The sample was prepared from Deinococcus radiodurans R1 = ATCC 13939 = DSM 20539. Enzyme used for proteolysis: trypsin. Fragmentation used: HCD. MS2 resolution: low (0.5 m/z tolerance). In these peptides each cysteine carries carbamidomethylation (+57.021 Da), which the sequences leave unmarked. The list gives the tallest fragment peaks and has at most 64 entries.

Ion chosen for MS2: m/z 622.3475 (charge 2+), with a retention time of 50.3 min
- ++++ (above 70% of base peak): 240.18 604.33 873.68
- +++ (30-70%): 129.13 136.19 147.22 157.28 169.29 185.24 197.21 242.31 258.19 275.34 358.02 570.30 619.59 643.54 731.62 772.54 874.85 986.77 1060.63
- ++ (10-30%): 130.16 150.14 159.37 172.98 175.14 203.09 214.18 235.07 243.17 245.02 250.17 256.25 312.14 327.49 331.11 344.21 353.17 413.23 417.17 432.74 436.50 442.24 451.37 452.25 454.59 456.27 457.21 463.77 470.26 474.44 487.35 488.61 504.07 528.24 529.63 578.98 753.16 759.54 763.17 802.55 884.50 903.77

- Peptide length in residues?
  Number of residues: 11.

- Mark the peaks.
  y1 +K (147.22) | y2 +Q (275.34) | y4 +VI (487.35) | y6 +GV (643.54) | y7 +E (772.54) | y8 +T (873.68) | y9 +L (986.77) | b2 +EQ (258.19) | y1-H2O (129.13) | b2-H2O (240.18) | y8 isotope (874.85)

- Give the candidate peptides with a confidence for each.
  EQLTEGVVIQK
How sure: confident

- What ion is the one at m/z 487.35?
  The signal at m/z 487.35 is annotated y4: the last 4 residues (VIQK), charge 1+.